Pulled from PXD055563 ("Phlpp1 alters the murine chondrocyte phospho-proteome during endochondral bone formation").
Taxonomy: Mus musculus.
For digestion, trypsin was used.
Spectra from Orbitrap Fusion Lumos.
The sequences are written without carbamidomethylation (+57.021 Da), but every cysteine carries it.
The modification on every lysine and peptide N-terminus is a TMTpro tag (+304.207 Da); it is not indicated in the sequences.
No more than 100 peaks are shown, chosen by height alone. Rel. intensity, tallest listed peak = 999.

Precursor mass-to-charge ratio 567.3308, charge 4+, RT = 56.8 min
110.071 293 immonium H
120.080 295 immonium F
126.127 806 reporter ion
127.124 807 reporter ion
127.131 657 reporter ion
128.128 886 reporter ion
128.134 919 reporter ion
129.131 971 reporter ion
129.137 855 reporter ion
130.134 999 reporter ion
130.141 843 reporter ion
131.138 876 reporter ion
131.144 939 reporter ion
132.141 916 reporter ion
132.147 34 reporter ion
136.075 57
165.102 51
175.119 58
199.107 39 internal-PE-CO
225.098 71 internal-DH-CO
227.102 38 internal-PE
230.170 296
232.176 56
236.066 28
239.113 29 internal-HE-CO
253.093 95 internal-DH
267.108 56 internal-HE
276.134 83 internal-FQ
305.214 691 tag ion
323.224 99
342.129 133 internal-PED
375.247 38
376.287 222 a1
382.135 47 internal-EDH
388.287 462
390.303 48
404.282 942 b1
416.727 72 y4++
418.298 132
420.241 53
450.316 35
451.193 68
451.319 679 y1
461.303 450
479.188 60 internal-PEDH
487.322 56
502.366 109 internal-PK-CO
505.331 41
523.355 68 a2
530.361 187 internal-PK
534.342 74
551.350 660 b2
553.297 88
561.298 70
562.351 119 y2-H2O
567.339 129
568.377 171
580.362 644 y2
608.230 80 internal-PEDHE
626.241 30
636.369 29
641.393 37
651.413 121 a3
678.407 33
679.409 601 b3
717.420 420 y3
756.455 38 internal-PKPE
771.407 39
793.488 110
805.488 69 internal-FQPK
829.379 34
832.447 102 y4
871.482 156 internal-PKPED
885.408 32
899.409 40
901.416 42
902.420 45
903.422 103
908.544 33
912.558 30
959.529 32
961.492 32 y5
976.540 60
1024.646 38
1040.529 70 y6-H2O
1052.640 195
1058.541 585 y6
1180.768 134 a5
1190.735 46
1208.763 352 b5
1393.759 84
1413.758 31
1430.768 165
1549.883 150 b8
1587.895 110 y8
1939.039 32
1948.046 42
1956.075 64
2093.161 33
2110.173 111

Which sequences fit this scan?
1. VFQPKPEDHEK | high

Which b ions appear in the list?
b1, b2, b3, b5 and b8.